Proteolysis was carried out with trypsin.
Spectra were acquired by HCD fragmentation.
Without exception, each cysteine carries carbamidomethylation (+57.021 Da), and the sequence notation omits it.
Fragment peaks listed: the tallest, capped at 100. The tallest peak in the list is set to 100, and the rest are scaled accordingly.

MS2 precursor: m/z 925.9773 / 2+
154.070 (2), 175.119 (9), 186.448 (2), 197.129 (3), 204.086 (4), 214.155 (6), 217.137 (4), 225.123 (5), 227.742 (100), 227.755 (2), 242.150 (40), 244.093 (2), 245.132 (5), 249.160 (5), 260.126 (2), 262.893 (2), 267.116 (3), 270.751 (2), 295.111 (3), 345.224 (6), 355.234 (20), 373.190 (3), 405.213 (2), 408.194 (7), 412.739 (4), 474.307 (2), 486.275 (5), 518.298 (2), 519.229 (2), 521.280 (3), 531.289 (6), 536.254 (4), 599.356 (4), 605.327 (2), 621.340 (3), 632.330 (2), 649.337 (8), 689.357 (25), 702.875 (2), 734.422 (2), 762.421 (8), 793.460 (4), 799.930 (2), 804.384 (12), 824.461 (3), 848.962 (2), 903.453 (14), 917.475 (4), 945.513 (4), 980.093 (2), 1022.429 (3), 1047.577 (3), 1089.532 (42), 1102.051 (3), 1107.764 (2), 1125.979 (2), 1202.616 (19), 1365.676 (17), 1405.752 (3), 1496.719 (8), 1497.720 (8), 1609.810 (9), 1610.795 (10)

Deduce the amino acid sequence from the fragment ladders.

Neutral mass 1849.940 Da (precursor m/z 925.9773, 2+).

y ions, from the C-terminus, starting at water plus a proton (19.018):
y1 175.119: +156.101 = R
y3 345.224: +170.105 = a gap, perhaps A + V, or G + L/I
y 531.289: +186.065 = a gap, perhaps W, or A + D, or E + G
y 632.330: +101.041 = T
y 689.357: +57.027 = G
y 804.384: +115.027 = D
y 903.453: +99.069 = V
y 1089.532: +186.079 = W
y 1202.616: +113.084 = L/I
y 1365.676: +163.060 = Y
y 1496.719: +131.043 = M
y 1609.810: +113.091 = L/I
From the final y ion to the whole peptide (MH+): 241.14 = a gap, perhaps L/I + Q

b series, read from the N-terminus, starting from a proton (1.007):
b2 242.150: +241.143 = a gap, perhaps L/I + Q
b3 355.234: +113.084 = L/I
b4 486.275: +131.041 = M
b5 649.337: +163.062 = Y
b6 762.421: +113.084 = L/I
b8 1047.577: +285.156 = a gap, perhaps E + R, or V + W

That gives {241.143}LMYLWVDGT{186.065}{170.105}R; these steps do not settle the rest. L is written for L/I.

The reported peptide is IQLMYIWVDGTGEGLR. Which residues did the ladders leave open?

241.143 = IQ (calculated 241.143)
186.065 = GE (calculated 186.064)
170.105 = GL (calculated 170.106)
Peptide mass: 1849.940 Da (calculated).

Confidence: very high, 99%
Peak labels: 175.119 [y1+], 214.155 [a2+], 217.137 [int(LM-CO)], 225.123 [b2-NH3+], 242.150 [b2+], 244.093 [int(GEG)], 245.132 [int(LM)], 267.116 [int(MY-CO)], 295.111 [int(MY)], 345.224 [y3+], 355.234 [b3+], 373.190 [int(QLM)], 408.194 [int(LMY)], 486.275 [b4+], 521.280 [int(LMYI)], 531.289 [y5+], 536.254 [int(QLMY)], 621.340 [a5+], 632.330 [y6+], 649.337 [b5+], 689.357 [y7+], 734.422 [a6+], 762.421 [b6+], 804.384 [y8+], 903.453 [y9+], 1047.577 [b8+], 1089.532 [y10+], 1202.616 [y11+], 1365.676 [y12+], 1496.719 [y13+], 1497.720 [y13+ iso1], 1609.810 [y14+]